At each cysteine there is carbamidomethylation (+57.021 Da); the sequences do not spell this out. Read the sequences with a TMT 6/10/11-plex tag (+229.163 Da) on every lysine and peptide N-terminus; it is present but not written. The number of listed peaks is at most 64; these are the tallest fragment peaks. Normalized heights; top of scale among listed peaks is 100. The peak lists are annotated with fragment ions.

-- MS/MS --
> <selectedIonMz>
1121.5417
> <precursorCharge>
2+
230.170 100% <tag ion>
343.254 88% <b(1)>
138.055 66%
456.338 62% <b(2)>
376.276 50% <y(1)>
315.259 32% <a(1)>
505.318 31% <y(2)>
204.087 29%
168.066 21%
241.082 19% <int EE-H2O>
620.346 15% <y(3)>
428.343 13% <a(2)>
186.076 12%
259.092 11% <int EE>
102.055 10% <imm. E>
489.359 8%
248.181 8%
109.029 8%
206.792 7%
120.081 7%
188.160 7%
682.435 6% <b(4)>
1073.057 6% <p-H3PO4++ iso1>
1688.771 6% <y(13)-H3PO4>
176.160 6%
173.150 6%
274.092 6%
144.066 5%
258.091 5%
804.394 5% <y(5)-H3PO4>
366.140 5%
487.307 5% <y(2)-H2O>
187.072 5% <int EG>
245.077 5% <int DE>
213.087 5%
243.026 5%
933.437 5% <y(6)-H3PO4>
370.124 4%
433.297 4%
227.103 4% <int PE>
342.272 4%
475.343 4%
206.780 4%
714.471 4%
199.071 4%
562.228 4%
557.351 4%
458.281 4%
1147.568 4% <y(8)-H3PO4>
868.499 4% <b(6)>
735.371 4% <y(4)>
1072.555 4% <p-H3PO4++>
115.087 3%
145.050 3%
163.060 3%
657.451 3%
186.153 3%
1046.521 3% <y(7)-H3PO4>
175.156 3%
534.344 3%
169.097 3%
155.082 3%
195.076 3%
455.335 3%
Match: LLPEGEETLES(+79.97)DDEK (0.98)
PTMs: phosphorylation on S11
Mass error: -0.8 ppm
Bonds covered: 8 of 14
From protein: UPF0690 protein C1orf52 (C1orf52, Q8N6N3)
Neutral mass: 2241.069 Da
Order taken from the database: P3-E4, G5-E6, E7-S11

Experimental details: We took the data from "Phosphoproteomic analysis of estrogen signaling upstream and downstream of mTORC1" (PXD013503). Organism: Homo sapiens. Experimental condition: strain: MCF-7; material: cells; mixed conditions: estrogen; estrogen plus rapamycin. Measured on Q Exactive.